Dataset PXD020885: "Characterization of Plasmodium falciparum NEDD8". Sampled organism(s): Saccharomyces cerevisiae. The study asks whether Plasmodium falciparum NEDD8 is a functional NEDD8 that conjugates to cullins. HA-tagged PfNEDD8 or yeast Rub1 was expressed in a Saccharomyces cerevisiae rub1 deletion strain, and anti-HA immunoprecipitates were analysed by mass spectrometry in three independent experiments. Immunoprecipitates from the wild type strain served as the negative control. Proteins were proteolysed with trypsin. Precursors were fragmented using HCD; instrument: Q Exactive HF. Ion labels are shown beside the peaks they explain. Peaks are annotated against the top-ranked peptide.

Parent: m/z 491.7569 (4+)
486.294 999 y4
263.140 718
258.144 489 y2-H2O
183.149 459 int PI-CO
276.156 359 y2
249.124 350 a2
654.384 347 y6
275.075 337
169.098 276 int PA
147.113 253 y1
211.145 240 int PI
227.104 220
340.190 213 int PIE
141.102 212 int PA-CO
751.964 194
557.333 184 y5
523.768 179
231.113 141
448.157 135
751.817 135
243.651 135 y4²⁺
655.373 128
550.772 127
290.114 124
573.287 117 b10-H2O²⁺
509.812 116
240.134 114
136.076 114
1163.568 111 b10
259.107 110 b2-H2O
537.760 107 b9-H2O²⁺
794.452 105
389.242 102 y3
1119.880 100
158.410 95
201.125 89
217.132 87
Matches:
1) EFKC(+57.02)RVNSAAFPAPIEK	0.90
PTMs: carbamidomethylation on C4; Theoretical neutral mass: 1962.9986 Da; Explained intensity: 61%; Cleavages seen: 7 of 16; Precursor neutral mass: 1962.998 Da